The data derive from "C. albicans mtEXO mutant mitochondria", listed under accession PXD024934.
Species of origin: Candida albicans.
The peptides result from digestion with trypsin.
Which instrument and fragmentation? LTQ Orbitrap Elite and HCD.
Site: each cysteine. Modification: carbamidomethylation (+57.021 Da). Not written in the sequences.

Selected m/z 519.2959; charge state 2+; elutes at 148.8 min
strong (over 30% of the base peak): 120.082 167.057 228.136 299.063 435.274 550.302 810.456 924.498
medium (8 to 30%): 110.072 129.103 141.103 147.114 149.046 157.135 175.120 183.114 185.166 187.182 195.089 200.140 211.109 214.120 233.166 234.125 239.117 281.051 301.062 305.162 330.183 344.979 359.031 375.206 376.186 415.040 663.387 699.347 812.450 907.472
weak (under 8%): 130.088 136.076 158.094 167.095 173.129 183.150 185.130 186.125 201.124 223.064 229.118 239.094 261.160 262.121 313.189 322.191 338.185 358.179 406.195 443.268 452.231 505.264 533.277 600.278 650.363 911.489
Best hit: INFIDLFR (confidence 0.99)
PTMs: none
Calculated mass: 1036.5706 Da
Explained intensity: 47%
Bonds covered: 7 of 7
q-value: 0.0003
Measured neutral mass: 1036.577 Da
Residues the ladder does not order: none
Fragment matches: 175.12 is y1; 322.19 is y2; 435.27 is y3; 550.30 is y4; 663.39 is y5; 810.46 is y6; 924.50 is y7; 228.14 is b2; 375.21 is b3; 158.09 is y1-NH3; 305.16 is y2-NH3; 533.28 is y4-NH3; 907.47 is y7-NH3; 211.11 is b2-NH3; 358.18 is b3-NH3; 200.14 is a2; 201.12 is ID-CO internal; 229.12 is ID internal; 233.17 is FI-CO internal; 234.13 is NF-CO internal; 261.16 is FI internal; 262.12 is NF internal; 120.08 is immonium F